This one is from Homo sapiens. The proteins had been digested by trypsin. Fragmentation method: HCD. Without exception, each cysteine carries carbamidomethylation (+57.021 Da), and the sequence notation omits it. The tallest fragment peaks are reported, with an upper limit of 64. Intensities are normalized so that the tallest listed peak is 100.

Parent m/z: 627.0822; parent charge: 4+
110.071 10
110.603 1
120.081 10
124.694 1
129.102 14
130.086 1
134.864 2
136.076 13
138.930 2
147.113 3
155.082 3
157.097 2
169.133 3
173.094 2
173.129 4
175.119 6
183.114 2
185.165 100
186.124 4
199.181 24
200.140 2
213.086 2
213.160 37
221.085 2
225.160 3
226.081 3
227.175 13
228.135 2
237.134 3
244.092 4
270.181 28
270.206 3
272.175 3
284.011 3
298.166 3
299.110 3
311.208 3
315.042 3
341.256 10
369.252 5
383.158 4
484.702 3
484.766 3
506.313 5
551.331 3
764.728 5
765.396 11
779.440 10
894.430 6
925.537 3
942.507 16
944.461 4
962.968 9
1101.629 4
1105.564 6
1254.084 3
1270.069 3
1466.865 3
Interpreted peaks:
175.119: y1
779.440: y6
942.507: y7
1105.564: y8
764.728: y21+++
213.160: b2
270.181: b3
369.252: b4
185.165: a2
341.256: a4
129.102: int VG-CO
157.097: int VG
199.181: int II-CO
227.175: int II
237.134: int VH
110.071: Imm-H
136.076: Imm-Y
Match: LVGVLVHSGQASGGHYYSYIIQR isolated at M+1
Certainty: good, 85%
Competing matches: none of these, speculative, 15%
Molecular formula: C114H174N32O32
Explained intensity: 68%
Bond coverage: 7 of 22